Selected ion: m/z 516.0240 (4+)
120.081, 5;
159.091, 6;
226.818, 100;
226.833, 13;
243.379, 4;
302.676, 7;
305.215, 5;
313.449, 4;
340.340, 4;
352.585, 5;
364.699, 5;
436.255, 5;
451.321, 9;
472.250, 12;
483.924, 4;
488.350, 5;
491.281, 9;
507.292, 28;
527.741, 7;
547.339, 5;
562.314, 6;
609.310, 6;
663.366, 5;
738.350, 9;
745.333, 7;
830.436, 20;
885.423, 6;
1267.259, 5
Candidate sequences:
1) [TMTpro]-EGATTLLWFEHPAER (0.99)
Mods: a TMTpro tag on the N-terminus | Molecular formula: C88[13C]7H142N22[15N]2O27 | Explained intensity: 25% | Cleavages seen: 7 of 14 | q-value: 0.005 | Measured neutral mass: 2060.067 Da | Residues the ladder does not order: E1-G2, T5-W8, P12-R15
Fragment ions:
- immonium F, 120.081
- immonium W, 159.091
- cleaved tag, 305.215
- y(4), 472.250
- b(2), 491.281
- y(8)-NH3++, 527.741
- b(3), 562.314
- y(5), 609.310
- b(4), 663.366
- y(6), 738.350
- y(7), 885.423

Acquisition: Proteolysis: trypsin. Mass spectrometer used: Orbitrap Fusion Lumos.